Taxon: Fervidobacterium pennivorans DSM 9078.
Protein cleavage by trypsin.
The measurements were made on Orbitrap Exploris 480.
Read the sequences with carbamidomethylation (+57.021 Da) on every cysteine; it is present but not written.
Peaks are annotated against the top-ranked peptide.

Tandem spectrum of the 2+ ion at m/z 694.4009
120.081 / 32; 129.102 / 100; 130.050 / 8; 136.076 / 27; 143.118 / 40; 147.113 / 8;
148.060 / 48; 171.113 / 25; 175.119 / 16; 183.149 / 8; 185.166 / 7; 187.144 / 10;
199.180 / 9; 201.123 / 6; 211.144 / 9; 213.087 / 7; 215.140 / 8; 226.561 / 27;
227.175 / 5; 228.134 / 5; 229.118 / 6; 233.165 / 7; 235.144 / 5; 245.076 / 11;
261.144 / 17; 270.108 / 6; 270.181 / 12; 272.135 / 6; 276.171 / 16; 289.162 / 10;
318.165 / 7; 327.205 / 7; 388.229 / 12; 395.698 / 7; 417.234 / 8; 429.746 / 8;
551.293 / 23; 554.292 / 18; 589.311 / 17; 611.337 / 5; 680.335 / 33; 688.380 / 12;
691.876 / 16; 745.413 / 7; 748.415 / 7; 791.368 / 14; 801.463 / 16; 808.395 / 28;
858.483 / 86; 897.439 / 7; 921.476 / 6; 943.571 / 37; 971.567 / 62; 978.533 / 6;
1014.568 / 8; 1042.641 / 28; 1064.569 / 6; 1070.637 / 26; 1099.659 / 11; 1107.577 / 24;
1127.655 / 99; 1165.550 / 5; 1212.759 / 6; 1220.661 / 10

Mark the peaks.
148.06 y1; 261.14 y2; 318.17 y3; 417.23 y4; 589.31 b5; 688.38 b6; 801.46 b7; 858.48 b8; 429.75 b8²⁺; 971.57 b9; 1070.64 b10; 1127.66 b11; 130.05 y1-H2O; 943.57 a9; 1042.64 a10; 1099.66 a11; 270.18 int VIG; 327.21 int GIVG; 120.08 imm F

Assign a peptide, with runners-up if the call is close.
LRFGDVIGIVGIE
Certainty: very strong, 99%

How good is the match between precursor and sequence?
Referenced to the computed m/z of 694.4008, the error is +0.1 ppm.

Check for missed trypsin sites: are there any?
The sequence shows 1: after R2.